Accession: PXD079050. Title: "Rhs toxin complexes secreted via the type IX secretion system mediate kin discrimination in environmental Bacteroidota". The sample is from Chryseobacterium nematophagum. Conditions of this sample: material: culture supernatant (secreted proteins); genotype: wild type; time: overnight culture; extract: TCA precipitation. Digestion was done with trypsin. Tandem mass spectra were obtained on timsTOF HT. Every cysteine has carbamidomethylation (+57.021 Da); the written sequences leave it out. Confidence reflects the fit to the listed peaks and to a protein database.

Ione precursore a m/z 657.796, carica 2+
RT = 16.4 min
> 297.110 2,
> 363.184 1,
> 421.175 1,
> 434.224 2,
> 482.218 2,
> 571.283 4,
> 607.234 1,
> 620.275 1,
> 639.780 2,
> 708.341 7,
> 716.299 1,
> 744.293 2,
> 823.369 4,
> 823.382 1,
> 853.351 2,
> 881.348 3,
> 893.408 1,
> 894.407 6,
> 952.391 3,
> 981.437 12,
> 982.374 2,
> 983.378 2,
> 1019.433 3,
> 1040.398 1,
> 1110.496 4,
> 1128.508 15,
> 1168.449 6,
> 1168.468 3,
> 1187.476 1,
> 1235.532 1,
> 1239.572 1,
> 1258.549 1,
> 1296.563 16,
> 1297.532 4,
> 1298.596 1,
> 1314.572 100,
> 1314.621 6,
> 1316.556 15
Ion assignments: y3+ (363.184); b4+ (421.175); y4+ (434.224); y9-H2O++ (482.218); y5+ (571.283); b6+ (607.234); y11-H2O++ (620.275); y6+ (708.341); a7+ (716.299); b7+ (744.293); y7+ (823.369); b8+ (881.348); y8+ (894.407); b9+ (952.391); y9+ (981.437); y10-H2O+ (1110.496); y10+ (1128.508); b11+ (1168.468); p+ (1314.572)
Likeliest peptide: GEFSADHHASEK
Confidence: confident
Also possible: n/a
Mods: none | Formula: C55H79N17O21 | Matched intensity: 71% | Observed mass: 1313.577 Da